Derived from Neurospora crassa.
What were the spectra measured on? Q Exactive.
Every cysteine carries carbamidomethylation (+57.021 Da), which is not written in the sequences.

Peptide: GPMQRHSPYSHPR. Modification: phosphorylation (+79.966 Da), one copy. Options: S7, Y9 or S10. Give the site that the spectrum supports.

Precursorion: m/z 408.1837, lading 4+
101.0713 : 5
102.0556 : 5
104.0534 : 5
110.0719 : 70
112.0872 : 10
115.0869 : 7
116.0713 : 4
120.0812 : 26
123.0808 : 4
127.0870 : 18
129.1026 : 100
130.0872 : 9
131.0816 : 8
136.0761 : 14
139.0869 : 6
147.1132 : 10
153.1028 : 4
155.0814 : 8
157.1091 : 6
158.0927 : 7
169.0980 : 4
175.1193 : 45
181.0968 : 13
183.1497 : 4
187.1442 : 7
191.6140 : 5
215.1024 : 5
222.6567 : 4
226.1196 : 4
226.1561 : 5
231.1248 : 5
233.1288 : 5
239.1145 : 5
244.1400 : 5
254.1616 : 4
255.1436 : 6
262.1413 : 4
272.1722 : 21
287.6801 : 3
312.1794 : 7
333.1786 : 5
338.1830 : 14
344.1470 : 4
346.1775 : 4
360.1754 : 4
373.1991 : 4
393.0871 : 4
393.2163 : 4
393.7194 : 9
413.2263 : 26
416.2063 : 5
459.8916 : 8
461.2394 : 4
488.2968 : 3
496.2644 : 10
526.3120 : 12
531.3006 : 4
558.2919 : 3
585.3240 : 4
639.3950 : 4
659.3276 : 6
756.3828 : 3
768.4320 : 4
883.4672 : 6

Putting the modification on S7 matches y5 at 659.3276 and y6 at 756.3828; putting it on Y9 does not. The assignment to S7 agrees with y4 at 496.2644, y5 at 659.3276 and y6 at 756.3828, while the assignment to S10 does not. Site: S7. Peptide: GPMQRHS[Phospho]PYSHPR.

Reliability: 0.99
Identified fragments: {"101.07": "imm(Q)", "104.05": "imm(M)", "110.07": "imm(H)", "112.09": "imm(R-NH3)", "127.09": "a2", "136.08": "imm(Y)", "155.08": "b2", "157.11": "y1-H2O", "158.09": "y1-NH3", "175.12": "y1", "254.16": "y2-H2O", "255.14": "y2-NH3", "272.17": "y2", "416.21": "internal MQR", "496.26": "y4", "659.33": "y5", "756.38": "y6"}